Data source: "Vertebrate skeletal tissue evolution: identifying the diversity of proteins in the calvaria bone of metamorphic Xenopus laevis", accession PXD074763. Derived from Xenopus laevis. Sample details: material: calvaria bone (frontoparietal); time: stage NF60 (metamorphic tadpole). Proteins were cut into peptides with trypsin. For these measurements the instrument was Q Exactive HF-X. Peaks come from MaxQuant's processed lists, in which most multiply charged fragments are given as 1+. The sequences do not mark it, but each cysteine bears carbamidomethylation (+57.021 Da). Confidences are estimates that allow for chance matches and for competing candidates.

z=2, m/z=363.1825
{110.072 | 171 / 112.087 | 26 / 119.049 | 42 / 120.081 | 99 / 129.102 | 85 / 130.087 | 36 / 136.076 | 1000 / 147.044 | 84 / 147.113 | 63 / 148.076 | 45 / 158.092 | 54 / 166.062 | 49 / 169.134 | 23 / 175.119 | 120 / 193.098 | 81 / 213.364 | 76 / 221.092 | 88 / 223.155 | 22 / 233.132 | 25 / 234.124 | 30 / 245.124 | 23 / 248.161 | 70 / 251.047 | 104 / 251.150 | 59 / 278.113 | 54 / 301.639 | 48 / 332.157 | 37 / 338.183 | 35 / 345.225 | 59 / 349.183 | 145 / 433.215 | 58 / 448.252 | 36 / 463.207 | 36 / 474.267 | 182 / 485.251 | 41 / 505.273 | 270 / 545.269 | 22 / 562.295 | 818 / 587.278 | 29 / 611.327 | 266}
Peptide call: YGVSSGR
Reliability: 0.75
Observed mass: 724.350 Da
Explained peaks: 175.119 -> y1, 505.273 -> y5, 562.295 -> y6, 221.092 -> b2, 158.092 -> y1-NH3, 545.269 -> y6-NH3, 193.098 -> a2, 112.087 -> imm. R-NH3, 136.076 -> imm. Y